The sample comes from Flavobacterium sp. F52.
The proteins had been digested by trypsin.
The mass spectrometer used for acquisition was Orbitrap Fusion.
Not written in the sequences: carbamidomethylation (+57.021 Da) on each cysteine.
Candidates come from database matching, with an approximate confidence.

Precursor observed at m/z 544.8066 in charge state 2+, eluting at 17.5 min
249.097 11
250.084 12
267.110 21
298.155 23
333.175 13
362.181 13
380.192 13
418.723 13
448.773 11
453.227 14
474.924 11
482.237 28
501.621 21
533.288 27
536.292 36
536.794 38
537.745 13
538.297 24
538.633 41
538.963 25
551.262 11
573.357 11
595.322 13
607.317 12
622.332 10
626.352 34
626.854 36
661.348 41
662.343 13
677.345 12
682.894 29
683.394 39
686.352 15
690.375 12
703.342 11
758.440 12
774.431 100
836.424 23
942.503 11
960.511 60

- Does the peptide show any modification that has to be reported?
  Nope.

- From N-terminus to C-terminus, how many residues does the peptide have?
  The peptide has 9 residues.

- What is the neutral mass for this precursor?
  In daltons, 1087.599, from (m/z − 1.00728) × 2.

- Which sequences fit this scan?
  KWLQTVGEK - 99%

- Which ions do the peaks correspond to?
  [(298.155, "b2-NH3"), (333.175, "y3"), (533.288, "y5"), (536.292, "prec-NH3^2"), (536.794, "prec-NH3^2+i"), (661.348, "y6"), (774.431, "y7"), (942.503, "b8"), (960.511, "y8")]

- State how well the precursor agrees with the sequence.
  With a calculated m/z of 544.8086, the error comes to -3.6 ppm.

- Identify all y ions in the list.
  y3, y5, y6, y7 and y8.

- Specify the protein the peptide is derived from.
  Trigger factor (SAMN02927916_0191, A0ABY0M5A3, Flavobacterium anhuiense), residues 314 to 322; number of other genes with the same peptide: 2.

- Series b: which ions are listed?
  b8.